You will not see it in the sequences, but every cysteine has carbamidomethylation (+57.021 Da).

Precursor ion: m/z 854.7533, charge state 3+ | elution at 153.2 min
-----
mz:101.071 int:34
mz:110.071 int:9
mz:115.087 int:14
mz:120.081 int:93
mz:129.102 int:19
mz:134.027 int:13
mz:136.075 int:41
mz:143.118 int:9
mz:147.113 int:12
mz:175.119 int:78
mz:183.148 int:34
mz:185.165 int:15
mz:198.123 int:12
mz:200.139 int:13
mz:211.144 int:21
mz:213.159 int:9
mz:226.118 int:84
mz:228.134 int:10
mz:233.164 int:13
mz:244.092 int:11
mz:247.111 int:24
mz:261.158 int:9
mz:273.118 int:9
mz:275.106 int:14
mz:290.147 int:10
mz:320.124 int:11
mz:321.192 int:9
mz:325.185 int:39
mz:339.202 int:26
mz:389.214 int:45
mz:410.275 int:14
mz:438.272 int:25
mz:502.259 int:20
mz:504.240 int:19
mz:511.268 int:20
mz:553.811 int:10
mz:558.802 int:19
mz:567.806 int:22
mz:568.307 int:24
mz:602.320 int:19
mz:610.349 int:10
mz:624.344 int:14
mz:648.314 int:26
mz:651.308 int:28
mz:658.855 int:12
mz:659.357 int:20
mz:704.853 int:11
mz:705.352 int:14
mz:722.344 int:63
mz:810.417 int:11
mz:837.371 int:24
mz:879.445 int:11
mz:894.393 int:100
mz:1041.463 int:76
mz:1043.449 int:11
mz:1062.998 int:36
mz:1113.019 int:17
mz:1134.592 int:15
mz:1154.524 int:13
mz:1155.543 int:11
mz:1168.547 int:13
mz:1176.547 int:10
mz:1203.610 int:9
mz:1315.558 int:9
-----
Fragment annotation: none
Candidate sequences: no reliable match

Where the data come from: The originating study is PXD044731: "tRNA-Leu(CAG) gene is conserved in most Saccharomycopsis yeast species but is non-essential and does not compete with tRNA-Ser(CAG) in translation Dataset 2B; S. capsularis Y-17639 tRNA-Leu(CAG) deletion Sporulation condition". The biological material was derived from Saccharomycopsis capsularis. Recorded for this sample: strain: NRRL Y-17639; genotype: tRNA-Leu(CAG) deletion; material: cells; treatment: sporulation condition; medium: YM agar; time: 24 days at 25 °C. Proteins were proteolysed with trypsin. Instrument and fragmentation method: Q Exactive, HCD.